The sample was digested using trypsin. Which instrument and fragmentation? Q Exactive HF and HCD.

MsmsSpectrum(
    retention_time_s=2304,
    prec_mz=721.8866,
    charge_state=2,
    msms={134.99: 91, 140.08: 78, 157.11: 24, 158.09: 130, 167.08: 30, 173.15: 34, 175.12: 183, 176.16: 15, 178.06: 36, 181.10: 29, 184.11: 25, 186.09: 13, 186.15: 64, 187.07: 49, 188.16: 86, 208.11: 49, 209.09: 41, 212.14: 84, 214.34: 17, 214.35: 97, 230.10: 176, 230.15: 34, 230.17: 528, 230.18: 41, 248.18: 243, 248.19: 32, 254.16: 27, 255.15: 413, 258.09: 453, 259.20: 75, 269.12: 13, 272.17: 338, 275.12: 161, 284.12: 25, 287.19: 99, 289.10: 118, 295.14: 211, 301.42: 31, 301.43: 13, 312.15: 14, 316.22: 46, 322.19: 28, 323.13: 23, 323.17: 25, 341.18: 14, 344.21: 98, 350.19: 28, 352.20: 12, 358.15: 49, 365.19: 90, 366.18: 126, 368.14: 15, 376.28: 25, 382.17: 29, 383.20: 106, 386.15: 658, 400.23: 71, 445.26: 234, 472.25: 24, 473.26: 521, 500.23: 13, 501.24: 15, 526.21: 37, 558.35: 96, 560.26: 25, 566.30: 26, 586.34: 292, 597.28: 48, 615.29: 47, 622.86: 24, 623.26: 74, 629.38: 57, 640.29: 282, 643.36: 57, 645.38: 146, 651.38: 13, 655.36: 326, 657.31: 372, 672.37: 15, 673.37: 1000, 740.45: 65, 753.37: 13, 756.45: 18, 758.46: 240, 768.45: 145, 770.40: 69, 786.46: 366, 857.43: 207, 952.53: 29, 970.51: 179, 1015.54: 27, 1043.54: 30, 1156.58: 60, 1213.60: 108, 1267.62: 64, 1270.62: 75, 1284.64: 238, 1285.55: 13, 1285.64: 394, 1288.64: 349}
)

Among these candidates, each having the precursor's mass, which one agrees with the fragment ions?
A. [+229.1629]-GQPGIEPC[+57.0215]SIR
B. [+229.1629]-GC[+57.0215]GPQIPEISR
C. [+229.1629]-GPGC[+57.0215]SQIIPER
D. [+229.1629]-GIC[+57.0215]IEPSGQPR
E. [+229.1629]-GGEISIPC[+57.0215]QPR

Choice E, [+229.1629]-GGEISIPC[+57.0215]QPR.

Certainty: very strong
Peak assignments: 175.12 (y1+), 272.17 (y2+), 400.23 (y3+), 560.26 (y4+), 657.31 (y5+), 770.40 (y6+), 857.43 (y7+), 970.51 (y8+), 1156.58 (y10+), 287.19 (b1+), 344.21 (b2+), 473.26 (b3+), 586.34 (b4+), 673.37 (b5+), 786.46 (b6+), 1043.54 (b8+), 157.11 (y1-H2O+), 158.09 (y1-NH3+), 254.16 (y2-H2O+), 255.15 (y2-NH3+), 383.20 (y3-NH3+), 640.29 (y5-NH3+), 753.37 (y6-NH3+), 655.36 (b5-H2O+), 768.45 (b6-H2O+), 259.20 (a1+), 316.22 (a2+), 445.26 (a3+), 558.35 (a4+), 645.38 (a5+), 758.46 (a6+), 1015.54 (a8+), 187.07 (GE internal), 230.10 (PC[+57.0215]-CO internal), 258.09 (PC[+57.0215] internal), 289.10 (C[+57.0215]Q internal), 386.15 (PC[+57.0215]Q internal), 230.17 (tag ion)